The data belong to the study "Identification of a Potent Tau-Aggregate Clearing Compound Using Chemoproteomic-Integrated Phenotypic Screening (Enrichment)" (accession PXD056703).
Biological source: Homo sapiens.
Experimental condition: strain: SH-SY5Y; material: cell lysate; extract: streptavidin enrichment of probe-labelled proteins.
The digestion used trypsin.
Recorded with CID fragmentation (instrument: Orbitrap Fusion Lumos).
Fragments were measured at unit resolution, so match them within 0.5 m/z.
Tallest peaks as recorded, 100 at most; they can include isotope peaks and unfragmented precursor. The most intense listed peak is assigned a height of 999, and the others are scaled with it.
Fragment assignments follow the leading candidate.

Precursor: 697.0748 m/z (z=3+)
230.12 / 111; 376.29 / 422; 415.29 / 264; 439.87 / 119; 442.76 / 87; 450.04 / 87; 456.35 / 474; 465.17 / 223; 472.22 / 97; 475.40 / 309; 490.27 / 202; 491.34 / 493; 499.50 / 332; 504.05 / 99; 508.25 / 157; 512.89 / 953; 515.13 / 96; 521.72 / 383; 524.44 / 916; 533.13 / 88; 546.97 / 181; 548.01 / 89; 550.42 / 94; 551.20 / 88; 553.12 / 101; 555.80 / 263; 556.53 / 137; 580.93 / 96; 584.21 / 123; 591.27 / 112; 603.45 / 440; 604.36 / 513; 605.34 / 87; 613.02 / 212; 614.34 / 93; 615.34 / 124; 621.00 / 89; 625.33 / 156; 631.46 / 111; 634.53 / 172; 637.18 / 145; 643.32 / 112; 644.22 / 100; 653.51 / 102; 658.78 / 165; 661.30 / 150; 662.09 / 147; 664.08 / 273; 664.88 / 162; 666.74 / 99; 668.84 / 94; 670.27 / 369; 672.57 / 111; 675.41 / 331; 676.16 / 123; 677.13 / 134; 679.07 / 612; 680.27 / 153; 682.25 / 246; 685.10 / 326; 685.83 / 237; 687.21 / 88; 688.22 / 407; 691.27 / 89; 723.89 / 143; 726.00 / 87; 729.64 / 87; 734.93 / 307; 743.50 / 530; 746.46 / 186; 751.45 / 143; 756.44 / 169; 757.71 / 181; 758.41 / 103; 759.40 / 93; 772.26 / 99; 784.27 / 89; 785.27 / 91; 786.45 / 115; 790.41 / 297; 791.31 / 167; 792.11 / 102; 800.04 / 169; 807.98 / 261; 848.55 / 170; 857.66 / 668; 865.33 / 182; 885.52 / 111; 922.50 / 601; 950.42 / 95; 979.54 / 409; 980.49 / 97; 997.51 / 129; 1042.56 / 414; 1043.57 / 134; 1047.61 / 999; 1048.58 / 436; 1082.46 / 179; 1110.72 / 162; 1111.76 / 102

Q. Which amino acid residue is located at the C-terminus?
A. K (lysine).

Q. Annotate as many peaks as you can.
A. [(376.29, "y1"), (491.34, "y2"), (604.36, "y3"), (751.45, "y4"), (865.33, "y5"), (979.54, "y6"), (603.45, "y8 2+"), (723.89, "y10 2+"), (643.32, "b4"), (756.44, "b5"), (997.51, "b7"), (499.50, "b7 2+"), (1110.72, "b8"), (555.80, "b8 2+"), (613.02, "b9 2+"), (670.27, "b10 2+"), (743.50, "b11 2+"), (800.04, "b12 2+"), (857.66, "b13 2+"), (546.97, "y7 2+ or b8-H2O 2+"), (691.27, "p-H2O 3+"), (605.34, "y3 isotope"), (980.49, "y6 isotope"), (1111.76, "b8 isotope")]

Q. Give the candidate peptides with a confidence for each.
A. VADK[TMT6plex]IQLINNM[Oxidation]LDK[TMT6plex]
Probability correct: 99%